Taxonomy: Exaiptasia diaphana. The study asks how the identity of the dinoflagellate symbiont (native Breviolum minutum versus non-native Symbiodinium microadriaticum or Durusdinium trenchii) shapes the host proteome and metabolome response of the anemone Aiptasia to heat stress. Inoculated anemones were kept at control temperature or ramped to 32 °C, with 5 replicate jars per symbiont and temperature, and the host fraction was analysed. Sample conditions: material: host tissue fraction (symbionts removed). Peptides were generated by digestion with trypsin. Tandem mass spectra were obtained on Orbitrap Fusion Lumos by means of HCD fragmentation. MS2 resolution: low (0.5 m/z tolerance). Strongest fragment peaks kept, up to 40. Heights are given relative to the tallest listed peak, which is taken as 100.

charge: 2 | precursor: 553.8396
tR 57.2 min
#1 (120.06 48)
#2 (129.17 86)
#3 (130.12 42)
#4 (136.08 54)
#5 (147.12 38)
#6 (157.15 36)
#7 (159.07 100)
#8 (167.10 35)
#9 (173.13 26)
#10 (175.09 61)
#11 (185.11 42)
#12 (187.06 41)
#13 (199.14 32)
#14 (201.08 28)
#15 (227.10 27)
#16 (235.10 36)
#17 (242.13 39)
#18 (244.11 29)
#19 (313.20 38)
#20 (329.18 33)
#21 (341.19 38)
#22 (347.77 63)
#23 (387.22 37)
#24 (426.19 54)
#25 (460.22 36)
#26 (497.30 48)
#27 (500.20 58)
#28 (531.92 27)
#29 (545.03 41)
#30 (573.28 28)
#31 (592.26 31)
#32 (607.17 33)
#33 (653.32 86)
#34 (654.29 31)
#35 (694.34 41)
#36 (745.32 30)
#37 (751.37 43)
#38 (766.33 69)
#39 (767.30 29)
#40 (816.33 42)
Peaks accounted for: 175.09: y1 +R; 329.18: y3 +PG; 426.19: y4 +P; 497.30: y5 +A; 653.32: y7 +GV; 766.33: y8 +L; 185.11: b2 +AL; 242.13: b3 +G; 341.19: b4 +V; 167.10: b2-H2O; 157.15: a2; 545.03: parent-H2O^2+; 654.29: y7 isotope; 767.30: y8 isotope
Interpretation: ALGVLGVAPPGR
Estimated probability: 99%
Modified residues: none
Elemental formula: C50H87N15O13
Share of listed intensity explained: 37%
Backbone bonds with an ion: 8 of 11
Source protein: Uncharacterized protein (A0A913YK56)
Position in protein: 4370-4381
Protein's organism: Exaiptasia diaphana